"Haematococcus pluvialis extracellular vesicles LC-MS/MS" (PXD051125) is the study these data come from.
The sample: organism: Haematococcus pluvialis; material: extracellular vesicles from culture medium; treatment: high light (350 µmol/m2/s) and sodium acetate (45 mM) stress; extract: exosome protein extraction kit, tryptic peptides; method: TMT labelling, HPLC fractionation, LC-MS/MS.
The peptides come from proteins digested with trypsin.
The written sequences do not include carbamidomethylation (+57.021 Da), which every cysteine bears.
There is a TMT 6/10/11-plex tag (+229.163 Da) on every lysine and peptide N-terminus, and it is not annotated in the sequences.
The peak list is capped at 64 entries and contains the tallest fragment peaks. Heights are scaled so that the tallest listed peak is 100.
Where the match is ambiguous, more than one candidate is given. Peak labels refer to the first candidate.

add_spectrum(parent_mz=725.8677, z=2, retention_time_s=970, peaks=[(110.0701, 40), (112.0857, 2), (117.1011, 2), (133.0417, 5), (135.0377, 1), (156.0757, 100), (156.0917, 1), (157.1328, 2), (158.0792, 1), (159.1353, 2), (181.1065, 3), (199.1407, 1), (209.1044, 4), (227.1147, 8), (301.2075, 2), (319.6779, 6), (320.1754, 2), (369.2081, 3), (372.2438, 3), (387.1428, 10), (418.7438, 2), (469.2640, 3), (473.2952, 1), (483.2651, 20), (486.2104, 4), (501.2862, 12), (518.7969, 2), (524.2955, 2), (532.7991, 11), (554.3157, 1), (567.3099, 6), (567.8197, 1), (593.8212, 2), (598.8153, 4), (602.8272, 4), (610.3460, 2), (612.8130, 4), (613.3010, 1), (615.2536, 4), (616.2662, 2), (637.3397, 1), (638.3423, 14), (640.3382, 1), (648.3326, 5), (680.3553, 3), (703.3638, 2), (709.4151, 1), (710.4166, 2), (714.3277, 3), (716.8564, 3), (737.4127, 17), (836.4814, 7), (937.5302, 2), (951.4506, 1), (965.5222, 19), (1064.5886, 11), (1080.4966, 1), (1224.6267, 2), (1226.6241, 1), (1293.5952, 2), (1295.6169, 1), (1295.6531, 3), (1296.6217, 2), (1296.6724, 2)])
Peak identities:
y1: 156.0757
y2: 227.1147
y3: 387.1428
y4: 486.2104
y5: 615.2536
y6: 714.3277
b1: 301.2075
b2: 372.2438
b3: 501.2862
b4: 638.3423
b5: 737.4127
b5^2+: 369.2081
b6: 836.4814
b6^2+: 418.7438
b7: 965.5222
b7^2+: 483.2651
b8: 1064.5886
b8^2+: 532.7991
b9: 1224.6267
b9^2+: 612.8130
b10: 1295.6531
b10^2+: 648.3326
y2-18: 209.1044
a3: 473.2952
a4: 610.3460
a5: 709.4151
a7: 937.5302
p-18^2+: 716.8564
imm. H: 110.0701
imm. C(cam): 133.0417
Best candidate: AAEHVVEVCAH
Estimated confidence: near certain
Other possibilities: none
Theoretical neutral mass: 1449.7237 Da; Precursor mass error: -2.0 ppm; Explained intensity: 82%; Bonds covered: 10 of 10; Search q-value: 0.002